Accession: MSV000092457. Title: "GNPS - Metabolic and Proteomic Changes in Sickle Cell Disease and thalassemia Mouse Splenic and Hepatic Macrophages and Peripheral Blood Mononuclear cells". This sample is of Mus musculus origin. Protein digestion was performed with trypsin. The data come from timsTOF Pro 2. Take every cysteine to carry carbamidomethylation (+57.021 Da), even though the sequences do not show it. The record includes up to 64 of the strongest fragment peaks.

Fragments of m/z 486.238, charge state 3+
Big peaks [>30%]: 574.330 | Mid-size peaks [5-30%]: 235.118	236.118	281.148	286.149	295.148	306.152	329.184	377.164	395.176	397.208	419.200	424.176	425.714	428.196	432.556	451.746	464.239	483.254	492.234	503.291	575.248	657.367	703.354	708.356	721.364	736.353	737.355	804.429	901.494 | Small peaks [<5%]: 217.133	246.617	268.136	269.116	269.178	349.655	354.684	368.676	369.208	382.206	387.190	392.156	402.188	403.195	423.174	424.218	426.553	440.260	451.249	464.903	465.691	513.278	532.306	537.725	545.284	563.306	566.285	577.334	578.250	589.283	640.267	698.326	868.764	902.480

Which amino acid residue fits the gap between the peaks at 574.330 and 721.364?
Subtraction gives 147.034, which matches the residue mass of methionine (M) with oxidation (147.035).

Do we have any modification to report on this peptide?
Yes. On the peptide: oxidation on M7.

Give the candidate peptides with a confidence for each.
{"PHAWPFM[Oxidation]ASLQR": 0.99}

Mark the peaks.
235.12 b2+; 246.62 b4++; 286.15 y2-NH3+; 295.15 b5++; 306.15 b3+; 329.18 internal-SLQ; 368.68 b6++; 425.71 y7-H2O++; 451.25 y8-CH4SO++; 464.24 a4+; 483.25 y8++; 492.23 b4+; 503.29 y4+; 574.33 y5+; 589.28 b5+; 657.37 y6-CH4SO+; 703.35 y6-H2O+; 708.36 a6+; 721.36 y6+; 736.35 b6+; 804.43 y7-CH4SO+

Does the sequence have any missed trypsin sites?
Missed cleavages: none.

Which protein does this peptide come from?
Neutrophil elastase (Elane, Q3UP87), residues 37 to 48; the same sequence is also encoded elsewhere (other genes: 1).